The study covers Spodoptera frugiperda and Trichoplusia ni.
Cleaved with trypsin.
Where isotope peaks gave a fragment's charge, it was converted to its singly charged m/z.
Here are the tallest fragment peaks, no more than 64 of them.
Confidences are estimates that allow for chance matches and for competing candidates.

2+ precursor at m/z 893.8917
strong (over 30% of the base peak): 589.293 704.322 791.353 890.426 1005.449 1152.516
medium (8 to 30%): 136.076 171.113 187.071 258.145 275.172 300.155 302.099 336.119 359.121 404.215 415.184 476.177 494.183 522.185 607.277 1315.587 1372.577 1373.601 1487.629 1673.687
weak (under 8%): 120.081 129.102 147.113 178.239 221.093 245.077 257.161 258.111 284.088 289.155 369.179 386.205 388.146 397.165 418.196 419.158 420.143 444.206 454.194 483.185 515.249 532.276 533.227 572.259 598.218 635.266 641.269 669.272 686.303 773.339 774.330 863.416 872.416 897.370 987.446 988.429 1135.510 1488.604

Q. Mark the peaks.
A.
ion	m/z
y(1)	147.113
y(2)	275.172
y(3)	404.215
y(4)	532.276
y(5)	589.293
y(6)	704.322
y(7)	791.353
y(8)	890.426
y(9)	1005.449
y(10)	1152.516
y(11)	1315.587
y(13)	1487.629
y(15)	1673.687
b(2)	171.113
b(3)	300.155
b(4)	415.184
b(6)	635.266
b(8)	897.370
y(1)-18	129.102
y(2)-18	257.161
y(2)-17	258.145
y(3)-18	386.205
y(4)-17	515.249
y(7)-18	773.339
y(7)-17	774.330
y(8)-18	872.416
y(9)-18	987.446
y(9)-17	988.429
b(5)-18	454.194
a(6)	607.277
internal GE	187.071
internal GY	221.093
internal ED	245.077
internal QE	258.111
internal GED-18	284.088
internal GED	302.099
internal DGY	336.119
internal GEDG	359.121
internal SN[+0.9840]GQ	388.146
internal DGYF	483.185
imm(F)	120.081
imm(Y)	136.076

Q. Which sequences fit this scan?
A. IGEDGYFDVSN[+0.9840]GQEQK
Est. probability: 99%

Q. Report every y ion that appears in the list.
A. y1, y2, y3, y4, y5, y6, y7, y8, y9, y10, y11, y13 and y15.